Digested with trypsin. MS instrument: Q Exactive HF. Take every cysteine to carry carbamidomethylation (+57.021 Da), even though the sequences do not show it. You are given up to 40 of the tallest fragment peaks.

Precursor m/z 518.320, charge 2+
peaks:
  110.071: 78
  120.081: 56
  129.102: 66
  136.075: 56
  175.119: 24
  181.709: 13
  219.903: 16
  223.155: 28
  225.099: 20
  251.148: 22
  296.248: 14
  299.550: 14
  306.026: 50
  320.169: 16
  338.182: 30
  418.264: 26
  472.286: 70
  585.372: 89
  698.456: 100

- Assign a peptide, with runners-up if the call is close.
  LSHLLPSLR
Match probability: 99%
Runners-up: none in contention

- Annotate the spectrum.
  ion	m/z
Imm-H	110.071
y1	175.119
internal HL-CO	223.155
internal SH	225.099
internal HL	251.148
b3-H2O	320.169
b3	338.182
y7²⁺	418.264
y4	472.286
y5	585.372
y6	698.456

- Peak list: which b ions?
  b3.

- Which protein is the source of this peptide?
  Membrane progestin receptor alpha (PAQR7, Q86WK9), residues 7 to 15.